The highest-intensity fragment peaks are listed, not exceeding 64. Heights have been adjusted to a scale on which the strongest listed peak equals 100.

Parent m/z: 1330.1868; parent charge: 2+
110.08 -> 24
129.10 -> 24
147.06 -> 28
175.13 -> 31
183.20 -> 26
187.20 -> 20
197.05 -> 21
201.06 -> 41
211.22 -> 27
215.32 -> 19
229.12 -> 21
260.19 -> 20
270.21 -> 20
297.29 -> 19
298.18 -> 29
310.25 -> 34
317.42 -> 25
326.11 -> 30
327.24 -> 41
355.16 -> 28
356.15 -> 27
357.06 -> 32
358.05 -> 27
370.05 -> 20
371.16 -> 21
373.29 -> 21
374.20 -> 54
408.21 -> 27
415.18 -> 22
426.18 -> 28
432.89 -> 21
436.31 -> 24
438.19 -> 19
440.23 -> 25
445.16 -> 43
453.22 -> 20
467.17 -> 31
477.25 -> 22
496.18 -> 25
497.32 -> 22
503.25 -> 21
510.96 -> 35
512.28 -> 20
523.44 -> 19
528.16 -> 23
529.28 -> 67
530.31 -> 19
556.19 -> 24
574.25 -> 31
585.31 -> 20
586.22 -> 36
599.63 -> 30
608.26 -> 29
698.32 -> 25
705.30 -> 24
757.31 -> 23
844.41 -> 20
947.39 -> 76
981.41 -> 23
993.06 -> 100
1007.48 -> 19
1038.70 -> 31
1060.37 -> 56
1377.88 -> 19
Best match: TLGTAAC[Carbamidomethyl]PPYHIAFVIGGTSAEANLK
Reliability: good, 90%
Modified residues: carbamidomethylation on C7; Formula: C119H187N31O36S; Calculated mass: 2658.3476 Da; Precursor mass error: +4.3 ppm; Matched intensity: 30%; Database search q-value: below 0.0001; Measured neutral mass: 2658.359 Da; Residues whose order the peaks leave open: T1-C7, P8-V15, G17-A21
Explained peaks: 110.08 imm(H); 129.10 y(1)-H2O; 147.06 y(1); 197.05 b(2)-H2O; 260.19 y(2); 355.16 b(4)-H2O; 374.20 y(3); 426.18 b(5)-H2O; 445.16 y(4); 556.19 y(5)-H2O; 574.25 y(5); 947.39 y(10); 993.06 y(19)^2+; 1060.37 y(11)

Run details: The material is from Salmonella phage SPN3US. Sample conditions: material: cells; medium: M9CA medium with glucose. The peptides come from proteins digested with trypsin. The peptides were measured on Orbitrap Fusion Lumos. Fragment masses are of low resolution, good to about 0.5 m/z.